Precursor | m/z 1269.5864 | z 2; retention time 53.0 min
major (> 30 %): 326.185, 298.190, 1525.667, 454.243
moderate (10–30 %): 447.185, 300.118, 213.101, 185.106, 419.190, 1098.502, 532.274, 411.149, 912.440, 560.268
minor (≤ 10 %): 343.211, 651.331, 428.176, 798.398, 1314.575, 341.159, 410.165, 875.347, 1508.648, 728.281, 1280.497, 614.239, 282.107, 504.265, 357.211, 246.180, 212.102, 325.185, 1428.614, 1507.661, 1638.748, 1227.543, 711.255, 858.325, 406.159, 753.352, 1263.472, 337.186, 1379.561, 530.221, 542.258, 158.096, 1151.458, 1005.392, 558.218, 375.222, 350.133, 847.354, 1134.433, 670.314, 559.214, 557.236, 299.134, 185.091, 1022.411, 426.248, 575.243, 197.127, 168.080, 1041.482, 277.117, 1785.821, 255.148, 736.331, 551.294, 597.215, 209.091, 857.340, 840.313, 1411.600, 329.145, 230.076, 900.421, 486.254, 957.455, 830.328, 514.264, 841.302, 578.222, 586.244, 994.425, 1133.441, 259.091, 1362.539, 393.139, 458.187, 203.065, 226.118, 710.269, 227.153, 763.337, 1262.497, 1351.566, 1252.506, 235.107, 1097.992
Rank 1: (+26)-IWQPSDFLPNSEGENFFEEVK (high)
Share of listed intensity explained: 66%
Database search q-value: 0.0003
Protein match: Acyl-(Acyl-carrier-protein) desaturase (Fjoh_0968, A5FLC3)
Protein positions: 32-52
Taxon: Flavobacterium johnsoniae
Stretches of unproven order: I1-W2, S5-D6, V20-K21
Peaks accounted for:
internal PS: 185.091
internal SD: 203.065
internal PN: 212.102
internal QP: 226.118
y2: 246.180
internal EE: 259.091
internal FE: 277.117
internal PSD-H2O: 282.107
a2: 298.190
internal PNS: 299.134
internal PSD: 300.118
internal LPN: 325.185
b2: 326.185
internal SDF: 350.133
y3-H2O: 357.211
y3: 375.222
internal FEE: 406.159
a3: 426.248
internal QPSD: 428.176
internal PSDF: 447.185
b3: 454.243
y4-H2O: 486.254
y4: 504.265
b4: 551.294
internal PSDFL: 560.268
internal PNSEGE: 614.239
y5: 651.331
b6-NH3: 736.331
b6: 753.352
y13 2+: 763.337
y6: 798.398
b7: 900.421
y7: 912.440
y8: 1041.482
y19-H2O 2+: 1097.992
y9: 1098.502
y10: 1227.543
y11: 1314.575
y12-NH3: 1411.600
y12: 1428.614
y13-H2O: 1507.661
y13-NH3: 1508.648
y13: 1525.667
y14: 1638.748
y15: 1785.821

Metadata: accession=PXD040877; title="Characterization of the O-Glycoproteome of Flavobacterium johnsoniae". Origin (species): Flavobacterium johnsoniae UW101. Experimental condition: strain: UW101; material: soluble fraction; extract: SDS-PAGE gel bands, trypsin digest. Protease for the digest: trypsin. Instrument for these spectra: Orbitrap Fusion Lumos.